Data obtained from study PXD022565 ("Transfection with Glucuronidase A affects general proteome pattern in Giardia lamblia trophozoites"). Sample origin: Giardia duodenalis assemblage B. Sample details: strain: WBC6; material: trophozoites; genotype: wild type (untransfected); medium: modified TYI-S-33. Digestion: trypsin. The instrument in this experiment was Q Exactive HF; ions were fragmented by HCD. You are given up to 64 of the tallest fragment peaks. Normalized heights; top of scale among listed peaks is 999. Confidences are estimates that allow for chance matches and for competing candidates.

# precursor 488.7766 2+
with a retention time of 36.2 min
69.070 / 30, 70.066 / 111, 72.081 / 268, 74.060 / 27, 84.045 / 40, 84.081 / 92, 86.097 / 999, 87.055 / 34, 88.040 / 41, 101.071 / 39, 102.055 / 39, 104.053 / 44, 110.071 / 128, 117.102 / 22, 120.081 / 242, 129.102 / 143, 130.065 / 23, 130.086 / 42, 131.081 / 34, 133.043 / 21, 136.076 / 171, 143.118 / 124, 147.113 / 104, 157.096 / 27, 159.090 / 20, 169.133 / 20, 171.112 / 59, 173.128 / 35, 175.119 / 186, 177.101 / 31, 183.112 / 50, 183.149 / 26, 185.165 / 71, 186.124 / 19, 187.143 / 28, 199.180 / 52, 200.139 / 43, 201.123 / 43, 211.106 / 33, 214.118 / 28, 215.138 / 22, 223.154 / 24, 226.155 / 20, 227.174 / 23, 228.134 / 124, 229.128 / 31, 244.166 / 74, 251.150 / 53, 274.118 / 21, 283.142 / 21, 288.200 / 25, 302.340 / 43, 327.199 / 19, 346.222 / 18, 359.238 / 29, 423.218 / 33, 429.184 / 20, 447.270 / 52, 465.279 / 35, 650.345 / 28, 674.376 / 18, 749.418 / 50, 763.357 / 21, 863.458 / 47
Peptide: INVNLFEK (almost certain)
Chemical formula: C45H73N11O13; Share of listed intensity explained: 55%; Backbone bonds with an ion: 5 of 7; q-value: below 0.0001; Protein match: non-specific serine/threonine protein kinase (QR46_3309, A0A132NRJ1); Location: 69-76; Protein's organism: Giardia duodenalis; Order taken from the database: N4-L5, F6-E7
Annotation: 86.097 Imm-L/I; 72.081 Imm-V; 120.081 Imm-F; 129.102 y1-H2O; 228.134 b2; 147.113 y1; 84.081 Imm-K-NH3; 749.418 y6; 863.458 y7; 200.139 a2; 130.086 y1-NH3; 84.045 Imm-E-H2O; 102.055 Imm-E; 87.055 Imm-N; 423.218 y3; 211.106 b2-NH3; 650.345 y5; 214.118 internal NV; 186.124 internal NV-CO; 327.199 b3